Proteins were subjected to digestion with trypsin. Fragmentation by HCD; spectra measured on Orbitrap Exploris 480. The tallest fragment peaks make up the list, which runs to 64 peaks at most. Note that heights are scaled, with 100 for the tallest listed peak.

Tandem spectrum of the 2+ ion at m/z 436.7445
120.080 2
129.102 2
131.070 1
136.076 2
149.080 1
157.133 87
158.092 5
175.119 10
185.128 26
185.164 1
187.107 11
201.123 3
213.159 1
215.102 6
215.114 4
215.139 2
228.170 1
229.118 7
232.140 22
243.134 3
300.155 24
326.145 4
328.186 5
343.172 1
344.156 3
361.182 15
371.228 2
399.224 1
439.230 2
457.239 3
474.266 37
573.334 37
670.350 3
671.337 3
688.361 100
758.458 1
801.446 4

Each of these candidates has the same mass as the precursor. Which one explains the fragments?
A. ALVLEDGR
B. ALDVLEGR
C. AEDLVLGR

The answer is B, ALDVLEGR. Matching b and y ions: 5 for A, 10 for B and 3 for C.

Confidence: firm, 99%
Interpreted peaks: 157.13 a(2); 158.09 y(1)-NH3; 175.12 y(1); 185.13 b(2); 185.16 int VL-CO; 187.11 int DV-CO; 201.12 int LD-CO; 213.16 int VL; 215.10 int DV; 215.11 y(2)-NH3; 215.14 int LE-CO; 229.12 int LD; 232.14 y(2); 243.13 int LE; 300.16 b(3); 328.19 int LDV; 343.17 y(3)-H2O; 344.16 y(3)-NH3; 361.18 y(3); 371.23 a(4); 399.22 b(4); 457.24 y(4)-NH3; 474.27 y(4); 573.33 y(5); 670.35 y(6)-H2O; 671.34 y(6)-NH3; 688.36 y(6); 801.45 y(7)